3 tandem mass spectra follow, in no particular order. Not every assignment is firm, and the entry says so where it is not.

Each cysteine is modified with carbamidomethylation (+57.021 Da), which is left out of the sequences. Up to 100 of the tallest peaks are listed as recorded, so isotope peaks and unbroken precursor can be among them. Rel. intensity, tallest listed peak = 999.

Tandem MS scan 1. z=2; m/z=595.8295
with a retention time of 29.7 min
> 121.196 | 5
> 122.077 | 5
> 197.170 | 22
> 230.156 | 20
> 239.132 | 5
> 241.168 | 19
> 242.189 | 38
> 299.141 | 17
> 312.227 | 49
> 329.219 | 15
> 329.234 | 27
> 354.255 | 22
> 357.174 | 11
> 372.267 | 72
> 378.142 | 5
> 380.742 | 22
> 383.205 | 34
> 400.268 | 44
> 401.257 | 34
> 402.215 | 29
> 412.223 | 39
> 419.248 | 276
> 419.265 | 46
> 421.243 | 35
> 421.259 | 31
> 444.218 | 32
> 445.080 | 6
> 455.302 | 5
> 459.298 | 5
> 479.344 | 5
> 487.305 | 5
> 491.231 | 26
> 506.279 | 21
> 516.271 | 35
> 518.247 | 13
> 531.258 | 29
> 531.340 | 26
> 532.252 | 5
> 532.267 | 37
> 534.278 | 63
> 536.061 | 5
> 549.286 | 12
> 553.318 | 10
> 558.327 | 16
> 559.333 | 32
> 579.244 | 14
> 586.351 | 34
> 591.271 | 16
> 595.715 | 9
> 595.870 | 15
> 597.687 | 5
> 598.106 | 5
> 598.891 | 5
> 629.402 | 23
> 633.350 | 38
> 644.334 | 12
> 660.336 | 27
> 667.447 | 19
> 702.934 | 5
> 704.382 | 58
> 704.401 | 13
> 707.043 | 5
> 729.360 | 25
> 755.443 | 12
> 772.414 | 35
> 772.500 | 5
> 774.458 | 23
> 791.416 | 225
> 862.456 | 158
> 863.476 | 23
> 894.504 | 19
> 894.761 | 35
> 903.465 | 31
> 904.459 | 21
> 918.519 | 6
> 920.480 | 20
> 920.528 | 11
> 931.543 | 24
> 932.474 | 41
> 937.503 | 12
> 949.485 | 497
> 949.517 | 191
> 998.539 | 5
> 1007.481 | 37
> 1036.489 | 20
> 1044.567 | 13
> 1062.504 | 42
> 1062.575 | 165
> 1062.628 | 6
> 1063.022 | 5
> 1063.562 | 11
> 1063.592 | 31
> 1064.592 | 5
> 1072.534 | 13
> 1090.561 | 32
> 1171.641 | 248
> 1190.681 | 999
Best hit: KLSASAVDFPR, 0.99
Bond coverage: 8 of 10
Measured neutral mass: 1189.644 Da
Assigned peaks: 242.19 b2, 329.22 b3, 372.27 a4, 400.27 b4, 402.22 y3-NH3, 419.25 y3, 516.27 y4-H2O, 534.28 y4, 558.33 b6, 633.35 y5, 704.38 y6, 772.41 b8, 791.42 y7, 862.46 y8, 932.47 y9-NH3, 949.49 y9, 998.54 b10-H2O, 1044.57 y10-H2O, 1062.58 y10

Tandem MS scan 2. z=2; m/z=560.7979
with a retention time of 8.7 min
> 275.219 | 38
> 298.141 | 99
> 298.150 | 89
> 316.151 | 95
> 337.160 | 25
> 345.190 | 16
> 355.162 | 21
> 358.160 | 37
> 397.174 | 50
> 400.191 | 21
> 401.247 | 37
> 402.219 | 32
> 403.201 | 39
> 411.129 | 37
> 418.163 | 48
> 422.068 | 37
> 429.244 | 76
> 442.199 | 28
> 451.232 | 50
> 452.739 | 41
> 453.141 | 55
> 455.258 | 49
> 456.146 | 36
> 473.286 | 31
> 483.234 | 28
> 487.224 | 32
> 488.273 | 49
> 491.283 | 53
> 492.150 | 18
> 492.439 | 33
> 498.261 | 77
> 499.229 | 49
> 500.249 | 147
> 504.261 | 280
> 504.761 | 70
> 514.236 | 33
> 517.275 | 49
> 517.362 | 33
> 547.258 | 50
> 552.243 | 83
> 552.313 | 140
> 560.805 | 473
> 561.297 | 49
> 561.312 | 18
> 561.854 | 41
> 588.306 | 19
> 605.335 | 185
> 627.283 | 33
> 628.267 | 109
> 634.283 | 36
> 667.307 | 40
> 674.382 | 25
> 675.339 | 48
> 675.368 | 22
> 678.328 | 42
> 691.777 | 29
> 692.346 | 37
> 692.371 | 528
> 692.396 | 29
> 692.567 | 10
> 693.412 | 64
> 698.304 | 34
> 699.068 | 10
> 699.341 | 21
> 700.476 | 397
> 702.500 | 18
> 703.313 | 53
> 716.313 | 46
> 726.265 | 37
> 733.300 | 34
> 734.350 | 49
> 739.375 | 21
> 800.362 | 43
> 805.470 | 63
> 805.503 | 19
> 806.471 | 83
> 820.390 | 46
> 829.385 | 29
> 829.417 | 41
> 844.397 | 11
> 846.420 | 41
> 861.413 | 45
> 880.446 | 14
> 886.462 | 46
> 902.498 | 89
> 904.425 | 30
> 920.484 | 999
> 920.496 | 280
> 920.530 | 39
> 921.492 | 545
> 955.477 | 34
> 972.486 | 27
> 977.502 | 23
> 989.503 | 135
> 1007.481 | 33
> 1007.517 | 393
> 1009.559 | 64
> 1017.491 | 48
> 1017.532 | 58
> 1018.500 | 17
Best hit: LSDLSNSEKK, 0.99
Bond coverage: 6 of 9
Measured neutral mass: 1119.581 Da
Assigned peaks: 298.14 b3-H2O, 316.15 b3, 401.25 a4, 418.16 int. SNSE, 429.24 b4, 473.29 y4-H2O, 491.28 y4, 498.26 b5-H2O, 504.26 y9^2, 504.76 y9^2 13C, 560.81 precursor^2, 561.31 precursor^2 13C, 588.31 y5-NH3, 605.34 y5, 675.34 y6-NH3, 692.37 y6, 699.34 b7-H2O, 920.48 y8, 921.49 y8 13C, 989.50 y9-H2O, 1007.52 y9

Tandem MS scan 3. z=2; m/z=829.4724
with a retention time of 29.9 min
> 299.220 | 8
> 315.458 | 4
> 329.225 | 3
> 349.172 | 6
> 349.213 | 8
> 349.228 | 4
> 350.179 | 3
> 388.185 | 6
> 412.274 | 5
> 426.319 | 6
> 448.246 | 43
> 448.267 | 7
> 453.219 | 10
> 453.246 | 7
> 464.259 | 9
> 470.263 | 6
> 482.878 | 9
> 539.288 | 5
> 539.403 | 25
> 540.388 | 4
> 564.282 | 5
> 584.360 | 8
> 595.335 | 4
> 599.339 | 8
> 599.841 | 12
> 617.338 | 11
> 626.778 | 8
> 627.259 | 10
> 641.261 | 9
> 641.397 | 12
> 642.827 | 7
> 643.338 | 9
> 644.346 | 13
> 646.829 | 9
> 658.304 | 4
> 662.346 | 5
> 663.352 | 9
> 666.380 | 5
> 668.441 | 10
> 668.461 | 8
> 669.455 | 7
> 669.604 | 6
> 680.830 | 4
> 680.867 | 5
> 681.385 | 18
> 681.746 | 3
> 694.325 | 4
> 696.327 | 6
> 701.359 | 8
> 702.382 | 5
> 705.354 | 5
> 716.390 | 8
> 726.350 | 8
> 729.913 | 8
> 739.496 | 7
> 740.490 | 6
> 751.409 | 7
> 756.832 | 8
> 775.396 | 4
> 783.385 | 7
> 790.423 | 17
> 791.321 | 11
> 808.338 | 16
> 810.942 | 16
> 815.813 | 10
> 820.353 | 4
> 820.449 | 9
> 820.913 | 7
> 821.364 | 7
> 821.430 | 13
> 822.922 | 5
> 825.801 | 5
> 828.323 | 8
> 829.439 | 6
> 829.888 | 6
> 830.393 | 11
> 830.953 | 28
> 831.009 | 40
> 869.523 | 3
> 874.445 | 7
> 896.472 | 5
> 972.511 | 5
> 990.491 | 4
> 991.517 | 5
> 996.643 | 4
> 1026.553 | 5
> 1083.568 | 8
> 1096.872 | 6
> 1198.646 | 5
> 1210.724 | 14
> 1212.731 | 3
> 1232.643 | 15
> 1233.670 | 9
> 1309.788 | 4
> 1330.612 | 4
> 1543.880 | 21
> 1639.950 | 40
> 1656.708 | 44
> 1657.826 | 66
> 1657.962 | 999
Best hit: LLAKLEAEKVDVDSK, 0.60; something unlisted, 0.40
Measured neutral mass: 1656.930 Da
Assigned peaks: 349.17 y3, 448.25 y4, 662.35 y6, 668.44 b6, 680.87 y12^2, 716.39 y13^2, 790.42 y7, 972.51 y9-H2O, 990.49 y9, 1210.72 b11, 1232.64 y11, 1309.79 b12

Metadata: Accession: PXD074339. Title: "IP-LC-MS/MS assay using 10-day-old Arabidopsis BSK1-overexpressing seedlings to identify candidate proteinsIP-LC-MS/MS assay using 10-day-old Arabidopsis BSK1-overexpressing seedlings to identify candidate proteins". Source species: Arabidopsis thaliana. Conditions of this sample: material: seedlings; time: 10 days; extract: anti-GFP immunoprecipitation. Protease for the digest: trypsin. Fragment spectra were generated by CID and measured on timsTOF Pro.